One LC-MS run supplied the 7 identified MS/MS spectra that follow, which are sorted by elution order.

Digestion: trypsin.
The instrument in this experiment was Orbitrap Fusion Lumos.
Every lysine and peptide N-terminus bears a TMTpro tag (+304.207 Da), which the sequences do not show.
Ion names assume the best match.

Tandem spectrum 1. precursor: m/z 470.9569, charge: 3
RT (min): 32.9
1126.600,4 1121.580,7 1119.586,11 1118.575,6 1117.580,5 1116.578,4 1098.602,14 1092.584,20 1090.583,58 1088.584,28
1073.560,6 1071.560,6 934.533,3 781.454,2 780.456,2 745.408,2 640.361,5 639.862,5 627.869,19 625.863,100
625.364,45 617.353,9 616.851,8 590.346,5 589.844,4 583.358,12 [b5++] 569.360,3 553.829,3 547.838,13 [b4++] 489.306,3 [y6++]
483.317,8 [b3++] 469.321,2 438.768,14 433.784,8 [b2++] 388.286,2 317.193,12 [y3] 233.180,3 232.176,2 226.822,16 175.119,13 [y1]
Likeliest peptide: EKVEAAR (90%)
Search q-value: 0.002 | Measured neutral mass: 1409.849 Da

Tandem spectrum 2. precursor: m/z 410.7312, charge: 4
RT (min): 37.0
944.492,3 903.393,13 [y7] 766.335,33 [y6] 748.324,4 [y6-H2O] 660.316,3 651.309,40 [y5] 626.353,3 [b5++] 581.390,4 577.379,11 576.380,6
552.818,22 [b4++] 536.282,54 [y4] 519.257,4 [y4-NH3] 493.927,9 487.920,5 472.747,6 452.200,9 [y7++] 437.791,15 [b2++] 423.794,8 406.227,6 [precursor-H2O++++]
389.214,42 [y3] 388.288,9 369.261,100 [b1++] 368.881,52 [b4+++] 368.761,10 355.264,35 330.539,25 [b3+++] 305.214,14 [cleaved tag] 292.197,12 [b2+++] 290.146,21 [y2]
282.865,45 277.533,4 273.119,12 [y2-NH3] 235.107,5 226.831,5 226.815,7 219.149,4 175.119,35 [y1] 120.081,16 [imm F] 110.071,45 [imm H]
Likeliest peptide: KHDDFVDR (99%)
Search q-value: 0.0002 | Measured neutral mass: 1638.896 Da

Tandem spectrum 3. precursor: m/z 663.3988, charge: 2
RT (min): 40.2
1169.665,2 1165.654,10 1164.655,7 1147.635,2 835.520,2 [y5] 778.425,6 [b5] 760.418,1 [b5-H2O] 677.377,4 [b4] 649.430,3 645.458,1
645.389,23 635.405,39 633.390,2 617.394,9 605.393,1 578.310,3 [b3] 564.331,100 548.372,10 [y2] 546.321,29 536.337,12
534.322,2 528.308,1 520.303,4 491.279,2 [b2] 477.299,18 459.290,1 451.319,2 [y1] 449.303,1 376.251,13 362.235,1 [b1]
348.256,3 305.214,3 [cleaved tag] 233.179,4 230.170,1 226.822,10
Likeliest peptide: GESVTPK (90%)
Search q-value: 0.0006 | Measured neutral mass: 1324.783 Da

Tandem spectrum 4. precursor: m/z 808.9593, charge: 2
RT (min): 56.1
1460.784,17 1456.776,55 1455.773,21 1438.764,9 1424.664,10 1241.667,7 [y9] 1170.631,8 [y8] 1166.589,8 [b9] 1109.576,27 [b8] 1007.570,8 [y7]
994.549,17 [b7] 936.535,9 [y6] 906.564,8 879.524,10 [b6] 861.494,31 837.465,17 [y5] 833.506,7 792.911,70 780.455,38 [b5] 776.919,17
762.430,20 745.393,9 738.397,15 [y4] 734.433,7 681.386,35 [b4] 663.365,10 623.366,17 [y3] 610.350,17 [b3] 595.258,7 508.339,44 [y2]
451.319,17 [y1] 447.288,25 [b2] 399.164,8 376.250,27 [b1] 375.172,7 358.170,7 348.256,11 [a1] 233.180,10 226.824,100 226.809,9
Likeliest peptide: AAYAVVDDGK (99%)
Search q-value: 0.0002 | Measured neutral mass: 1615.904 Da

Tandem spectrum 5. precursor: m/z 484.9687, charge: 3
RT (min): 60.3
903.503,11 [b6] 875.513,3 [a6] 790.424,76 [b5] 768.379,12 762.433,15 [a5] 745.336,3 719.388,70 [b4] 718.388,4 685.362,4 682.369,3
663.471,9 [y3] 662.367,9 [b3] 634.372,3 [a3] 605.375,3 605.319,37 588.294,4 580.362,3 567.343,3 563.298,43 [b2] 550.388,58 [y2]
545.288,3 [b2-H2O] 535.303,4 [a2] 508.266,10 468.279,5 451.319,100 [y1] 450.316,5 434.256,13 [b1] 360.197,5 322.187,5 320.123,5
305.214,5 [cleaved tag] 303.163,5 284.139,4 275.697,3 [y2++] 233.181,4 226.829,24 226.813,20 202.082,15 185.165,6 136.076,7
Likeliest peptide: EEVGALVK (99%)
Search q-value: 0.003 | Measured neutral mass: 1451.884 Da

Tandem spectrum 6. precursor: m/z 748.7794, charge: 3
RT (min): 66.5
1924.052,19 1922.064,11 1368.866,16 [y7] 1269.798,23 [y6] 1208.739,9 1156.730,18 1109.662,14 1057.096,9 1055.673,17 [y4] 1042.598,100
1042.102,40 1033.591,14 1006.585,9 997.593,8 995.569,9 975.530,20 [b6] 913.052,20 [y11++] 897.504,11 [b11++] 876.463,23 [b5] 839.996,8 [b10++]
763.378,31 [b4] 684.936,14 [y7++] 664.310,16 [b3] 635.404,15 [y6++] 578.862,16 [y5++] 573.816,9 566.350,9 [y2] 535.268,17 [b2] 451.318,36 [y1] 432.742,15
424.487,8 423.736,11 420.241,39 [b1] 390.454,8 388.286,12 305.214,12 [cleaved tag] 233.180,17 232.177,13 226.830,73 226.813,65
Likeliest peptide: DDEVIVLTGKDK (99%)
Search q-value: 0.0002 | Measured neutral mass: 2243.316 Da

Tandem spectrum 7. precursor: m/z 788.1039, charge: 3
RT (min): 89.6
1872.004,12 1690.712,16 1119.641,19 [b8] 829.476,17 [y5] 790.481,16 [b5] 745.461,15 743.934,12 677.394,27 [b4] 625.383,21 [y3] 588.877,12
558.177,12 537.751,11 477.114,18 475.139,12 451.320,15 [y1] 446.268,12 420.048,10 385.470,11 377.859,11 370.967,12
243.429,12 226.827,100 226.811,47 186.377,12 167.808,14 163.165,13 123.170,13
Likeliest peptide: GIAMLTIDMPSVGFSSK (90%)
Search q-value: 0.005 | Measured neutral mass: 2361.290 Da